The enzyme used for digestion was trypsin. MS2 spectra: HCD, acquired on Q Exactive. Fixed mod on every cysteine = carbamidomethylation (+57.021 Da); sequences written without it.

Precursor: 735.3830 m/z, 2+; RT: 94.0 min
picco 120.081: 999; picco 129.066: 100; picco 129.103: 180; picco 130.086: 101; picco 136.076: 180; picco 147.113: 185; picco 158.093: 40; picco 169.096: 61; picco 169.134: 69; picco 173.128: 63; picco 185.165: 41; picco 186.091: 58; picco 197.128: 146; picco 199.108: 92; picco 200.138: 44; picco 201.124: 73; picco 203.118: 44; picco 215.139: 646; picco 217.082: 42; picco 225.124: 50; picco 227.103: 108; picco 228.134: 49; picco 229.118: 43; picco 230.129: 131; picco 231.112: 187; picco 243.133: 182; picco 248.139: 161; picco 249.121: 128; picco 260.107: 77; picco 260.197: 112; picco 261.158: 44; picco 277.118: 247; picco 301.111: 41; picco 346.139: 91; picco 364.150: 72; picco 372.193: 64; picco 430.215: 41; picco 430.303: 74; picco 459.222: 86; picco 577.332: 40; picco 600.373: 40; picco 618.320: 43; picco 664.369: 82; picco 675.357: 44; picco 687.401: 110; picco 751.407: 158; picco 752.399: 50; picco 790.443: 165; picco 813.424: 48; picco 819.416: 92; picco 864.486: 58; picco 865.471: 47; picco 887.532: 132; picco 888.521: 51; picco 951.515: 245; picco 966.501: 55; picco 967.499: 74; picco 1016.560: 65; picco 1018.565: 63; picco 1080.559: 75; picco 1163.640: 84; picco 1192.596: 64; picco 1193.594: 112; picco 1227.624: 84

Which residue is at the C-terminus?
Lysine (K).

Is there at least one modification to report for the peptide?
Yes, namely oxidation on M9.

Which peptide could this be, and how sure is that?
EIFESLSSM[Oxidation]GIIK
Confidence: firm

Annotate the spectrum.
120.081 = imm(F) | 129.103 = y1-H2O | 130.086 = y1-NH3 | 147.113 = y1 | 173.128 = int. SL-CO | 201.124 = int. SL | 215.139 = a2 | 217.082 = int. ES | 225.124 = b2-H2O | 243.133 = b2 | 249.121 = int. FE-CO | 260.197 = y2 | 261.158 = int. IF | 277.118 = int. FE | 346.139 = int. FES-H2O | 364.150 = int. FES | 372.193 = b3-H2O | 430.303 = y4 | 577.332 = y5 | 600.373 = y6-CH4SO | 664.369 = y6 | 687.401 = y7-CH4SO | 751.407 = y7 | 864.486 = y8 | 951.515 = y9 | 1016.560 = y10-CH4SO | 1080.559 = y10 | 1227.624 = y11